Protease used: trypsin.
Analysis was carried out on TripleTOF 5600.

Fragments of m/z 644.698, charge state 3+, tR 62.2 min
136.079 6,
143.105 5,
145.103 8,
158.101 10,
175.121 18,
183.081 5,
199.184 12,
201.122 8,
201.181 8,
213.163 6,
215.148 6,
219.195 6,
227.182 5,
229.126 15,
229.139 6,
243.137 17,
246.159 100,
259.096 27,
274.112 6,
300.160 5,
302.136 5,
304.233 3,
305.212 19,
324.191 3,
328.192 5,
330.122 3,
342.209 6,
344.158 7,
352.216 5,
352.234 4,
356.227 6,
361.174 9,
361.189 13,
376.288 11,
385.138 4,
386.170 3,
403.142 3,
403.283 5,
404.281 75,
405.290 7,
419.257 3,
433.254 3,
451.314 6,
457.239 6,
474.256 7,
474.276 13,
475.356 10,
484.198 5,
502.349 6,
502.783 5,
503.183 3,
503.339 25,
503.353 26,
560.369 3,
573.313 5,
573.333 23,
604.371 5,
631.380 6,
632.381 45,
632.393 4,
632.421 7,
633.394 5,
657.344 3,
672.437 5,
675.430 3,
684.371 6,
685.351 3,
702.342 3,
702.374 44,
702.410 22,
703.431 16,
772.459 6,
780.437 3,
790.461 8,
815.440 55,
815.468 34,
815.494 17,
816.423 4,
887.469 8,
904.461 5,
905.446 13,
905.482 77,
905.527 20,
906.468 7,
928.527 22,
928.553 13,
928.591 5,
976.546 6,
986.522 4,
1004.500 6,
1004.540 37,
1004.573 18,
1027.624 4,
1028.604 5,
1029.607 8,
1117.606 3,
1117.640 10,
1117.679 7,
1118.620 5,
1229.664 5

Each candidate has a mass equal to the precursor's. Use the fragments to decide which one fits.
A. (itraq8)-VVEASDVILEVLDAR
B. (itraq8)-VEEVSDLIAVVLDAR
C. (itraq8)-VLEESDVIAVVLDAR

A, sequence (itraq8)-VVEASDVILEVLDAR. Number of matched b and y ions: 18 for A, 6 for B and 6 for C.

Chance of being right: 0.99
Matched peaks: y(2) (246.159); b(6) (905.482); b(1) (404.281); y(6) (702.374); b(7) (1004.540); y(7) (815.468); b(2) (503.353); y(5) (573.333); tag ion (305.212); y(1) (175.121); b(4) (703.431); y(2)-NH3 (229.126); y(4) (474.276); y(3) (361.189); y(8) (928.553); a(1) (376.288); b(8) (1117.640); a(2) (475.356); b(5) (790.461); b(6)-H2O (887.469); y(3)-NH3 (344.158); b(5)-H2O (772.459); y(4)-NH3 (457.239); y(6)-H2O (684.371); y(11) (1229.664); SDV internal (302.136); b(3) (632.393); y(9) (1027.624); y(6)-NH3 (685.351)